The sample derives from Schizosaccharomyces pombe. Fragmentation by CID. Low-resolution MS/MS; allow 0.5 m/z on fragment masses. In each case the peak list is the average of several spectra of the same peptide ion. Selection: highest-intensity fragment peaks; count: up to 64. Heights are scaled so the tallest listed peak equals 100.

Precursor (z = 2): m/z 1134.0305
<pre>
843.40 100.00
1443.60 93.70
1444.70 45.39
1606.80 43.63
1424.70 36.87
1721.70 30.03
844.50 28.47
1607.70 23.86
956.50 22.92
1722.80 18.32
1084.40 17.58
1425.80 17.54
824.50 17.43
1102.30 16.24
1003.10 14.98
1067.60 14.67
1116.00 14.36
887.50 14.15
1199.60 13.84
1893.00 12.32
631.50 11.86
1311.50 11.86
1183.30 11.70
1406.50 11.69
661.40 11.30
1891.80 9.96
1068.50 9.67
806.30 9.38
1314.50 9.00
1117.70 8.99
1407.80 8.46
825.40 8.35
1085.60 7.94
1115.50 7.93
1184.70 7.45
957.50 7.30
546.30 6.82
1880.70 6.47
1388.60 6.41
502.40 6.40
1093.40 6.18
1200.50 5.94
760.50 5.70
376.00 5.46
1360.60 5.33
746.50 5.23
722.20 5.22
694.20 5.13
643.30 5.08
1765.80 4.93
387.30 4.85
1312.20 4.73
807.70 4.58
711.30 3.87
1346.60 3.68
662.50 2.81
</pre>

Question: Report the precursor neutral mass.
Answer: The m/z less the proton mass (1.00728), all multiplied by 2, is 2266.046 Da.

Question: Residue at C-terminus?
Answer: It is arginine (R).

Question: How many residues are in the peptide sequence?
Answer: Length: 19 residues.

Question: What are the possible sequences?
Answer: M[Oxidation]DIGIDYPFDQLPDEDIVR
Conf.: 99%
Alternative assignments: n/a

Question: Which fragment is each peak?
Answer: 843.40 (y7); 1443.60 (y12); 1444.70 (y12 iso1); 1606.80 (y13); 1424.70 (b12); 1721.70 (y14); 844.50 (y7 iso1); 1607.70 (y13 iso1); 956.50 (y8); 1722.80 (y14 iso1); 1084.40 (y9); 1425.80 (b12 iso1); 824.50 (b7); 1003.10 (y17^2); 1067.60 (y9-NH3); 1199.60 (y10); 1893.00 (y16 iso1); 631.50 (y5); 1311.50 (b11); 1183.30 (b10); 1406.50 (b12-H2O); 661.40 (b6); 1891.80 (y16); 806.30 (b7-H2O); 1407.80 (b12-NH3); 825.40 (b7 iso1); 1085.60 (y9 iso1); 957.50 (y8 iso1); 546.30 (b5); 1880.70 (b16); 502.40 (y4); 1200.50 (y10 iso1); 376.00 (b3); 746.50 (y6); 643.30 (b6-H2O); 1765.80 (b15); 387.30 (y3); 1346.60 (y11); 662.50 (b6 iso1)

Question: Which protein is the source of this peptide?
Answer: Vacuolar transporter chaperone complex subunit 4 (vtc4, P78810), residues 396 to 414.

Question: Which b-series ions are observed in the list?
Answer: b3, b5, b6, b7, b10, b11, b12, b15 and b16.

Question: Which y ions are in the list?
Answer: y3, y4, y5, y6, y7, y8, y9, y10, y11, y12, y13, y14, y16 and y17.